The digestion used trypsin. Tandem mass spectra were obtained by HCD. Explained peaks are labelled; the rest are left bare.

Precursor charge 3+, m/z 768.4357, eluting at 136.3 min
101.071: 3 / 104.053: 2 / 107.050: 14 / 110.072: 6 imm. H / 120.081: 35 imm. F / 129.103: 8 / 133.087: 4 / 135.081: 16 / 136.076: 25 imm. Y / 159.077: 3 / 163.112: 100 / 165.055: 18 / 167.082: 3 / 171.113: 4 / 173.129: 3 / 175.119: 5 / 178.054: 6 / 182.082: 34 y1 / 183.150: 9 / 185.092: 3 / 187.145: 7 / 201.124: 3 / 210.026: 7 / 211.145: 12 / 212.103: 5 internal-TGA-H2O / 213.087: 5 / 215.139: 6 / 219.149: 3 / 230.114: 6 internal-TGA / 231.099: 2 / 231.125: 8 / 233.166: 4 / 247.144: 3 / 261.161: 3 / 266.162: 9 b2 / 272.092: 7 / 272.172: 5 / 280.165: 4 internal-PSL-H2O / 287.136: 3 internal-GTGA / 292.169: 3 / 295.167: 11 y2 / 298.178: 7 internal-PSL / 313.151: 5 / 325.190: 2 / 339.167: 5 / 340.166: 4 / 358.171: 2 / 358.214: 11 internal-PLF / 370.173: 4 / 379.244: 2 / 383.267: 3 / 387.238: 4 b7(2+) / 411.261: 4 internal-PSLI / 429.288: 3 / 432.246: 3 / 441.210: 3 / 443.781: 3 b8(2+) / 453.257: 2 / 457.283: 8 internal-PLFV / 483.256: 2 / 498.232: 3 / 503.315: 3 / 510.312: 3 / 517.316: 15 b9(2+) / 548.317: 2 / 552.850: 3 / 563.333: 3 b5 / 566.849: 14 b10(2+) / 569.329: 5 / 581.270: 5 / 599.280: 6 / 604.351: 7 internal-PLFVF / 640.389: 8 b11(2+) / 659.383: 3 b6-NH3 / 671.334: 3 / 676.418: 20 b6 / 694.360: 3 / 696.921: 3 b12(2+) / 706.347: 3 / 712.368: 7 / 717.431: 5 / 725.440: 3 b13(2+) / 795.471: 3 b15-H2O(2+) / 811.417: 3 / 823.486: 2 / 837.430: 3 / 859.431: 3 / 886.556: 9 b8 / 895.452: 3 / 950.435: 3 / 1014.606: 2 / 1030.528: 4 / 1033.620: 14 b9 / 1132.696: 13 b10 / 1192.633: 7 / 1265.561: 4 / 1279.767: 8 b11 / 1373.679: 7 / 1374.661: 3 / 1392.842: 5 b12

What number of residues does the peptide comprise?
It has 22 residues.

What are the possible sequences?
KHPSLIPLFVFIGTGATGATLY
Match confidence: confident, 99%
Alternatives: none in contention

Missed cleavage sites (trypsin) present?
1 left uncut: after K1.

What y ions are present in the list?
y1 and y2.

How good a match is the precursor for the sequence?
The error is +5.5 ppm relative to the theoretical m/z of 768.4315.

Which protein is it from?
Cytochrome c oxidase subunit NDUFA4 (NDUFA4, O00483), residues 11 to 32.